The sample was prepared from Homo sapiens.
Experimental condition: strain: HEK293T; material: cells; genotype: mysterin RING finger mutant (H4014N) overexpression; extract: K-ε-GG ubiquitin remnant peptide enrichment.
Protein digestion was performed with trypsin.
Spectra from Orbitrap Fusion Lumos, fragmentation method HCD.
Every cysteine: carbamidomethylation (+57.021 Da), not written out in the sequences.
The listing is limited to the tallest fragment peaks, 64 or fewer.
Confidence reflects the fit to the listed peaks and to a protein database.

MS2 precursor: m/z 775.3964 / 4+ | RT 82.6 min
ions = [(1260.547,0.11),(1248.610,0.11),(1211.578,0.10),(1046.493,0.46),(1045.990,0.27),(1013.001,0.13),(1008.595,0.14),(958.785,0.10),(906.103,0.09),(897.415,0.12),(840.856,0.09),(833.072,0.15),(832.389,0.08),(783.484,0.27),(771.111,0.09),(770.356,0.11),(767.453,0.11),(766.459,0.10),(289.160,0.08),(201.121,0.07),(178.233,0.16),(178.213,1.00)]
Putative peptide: RPQGLTIK[+114.0429]PSILGFDTPHYWLCDNR
Confidence: fairly confident
Other candidates: none found
Mods: a diglycine remnant of ubiquitin on K8; Calculated mass: 3097.5556 Da; Error: +0.3 ppm; Explained intensity: 35%; Bonds covered: 6 of 24; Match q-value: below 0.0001; From protein: Lysine-specific demethylase 3A (KDM3A, Q9Y4C1); Location: 926-950; Organism: Homo sapiens; Measured neutral mass: 3097.556 Da; Residues whose order the peaks leave open: R1-I7, P9-I11, G13-T16, P17-D23, N24-R25
Assigned peaks:
mz,ion
289.160,y2
766.459,b7
840.856,y13^2
897.415,y14^2
1008.595,b8
1045.990,y17^2
1046.493,y17^2 isotope
1260.547,y9